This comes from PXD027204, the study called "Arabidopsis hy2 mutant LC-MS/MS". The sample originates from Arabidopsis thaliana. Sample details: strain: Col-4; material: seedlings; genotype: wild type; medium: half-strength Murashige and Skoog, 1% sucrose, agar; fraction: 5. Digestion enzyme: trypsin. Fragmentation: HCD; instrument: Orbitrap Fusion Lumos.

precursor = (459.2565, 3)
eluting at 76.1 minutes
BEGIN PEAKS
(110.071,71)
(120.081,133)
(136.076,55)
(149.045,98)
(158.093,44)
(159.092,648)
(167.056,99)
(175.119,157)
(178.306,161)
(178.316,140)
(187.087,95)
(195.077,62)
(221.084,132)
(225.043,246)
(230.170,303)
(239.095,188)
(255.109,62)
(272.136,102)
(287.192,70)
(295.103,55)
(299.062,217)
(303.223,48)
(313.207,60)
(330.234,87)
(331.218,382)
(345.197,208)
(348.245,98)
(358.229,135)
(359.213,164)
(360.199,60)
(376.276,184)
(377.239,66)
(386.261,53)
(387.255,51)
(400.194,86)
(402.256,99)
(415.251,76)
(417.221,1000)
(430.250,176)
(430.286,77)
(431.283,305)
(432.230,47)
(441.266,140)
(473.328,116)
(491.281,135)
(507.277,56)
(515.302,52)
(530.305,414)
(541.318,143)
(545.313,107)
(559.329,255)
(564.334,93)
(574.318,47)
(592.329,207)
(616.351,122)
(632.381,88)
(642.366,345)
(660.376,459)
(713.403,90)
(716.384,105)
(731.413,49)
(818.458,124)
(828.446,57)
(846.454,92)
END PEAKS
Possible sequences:
1. (+229.16)-DLTTWIGANR (confidence 0.99)
Modifications: a TMT 6/10/11-plex tag on the N-terminus
Molecular formula: C58[13C]4H99N16[15N]O18
Cleavages seen: 7 of 9
Source protein: Ribosomal RNA small subunit methyltransferase G (At2g45990, A0A178W200)
Fragment ions:
  158.093 y1-NH3
  159.092 immonium W
  175.119 y1
  230.170 whole tag
  272.136 y2-NH3
  345.197 b1
  360.199 y3
  400.194 y4-NH3
  417.221 y4
  430.286 a2
  507.277 y9-H2O 2+
  530.305 y5
  541.318 b3-H2O
  559.329 b3
  632.381 a4
  642.366 b4-H2O
  660.376 b4
  716.384 y6
  818.458 a5
  828.446 b5-H2O
  846.454 b5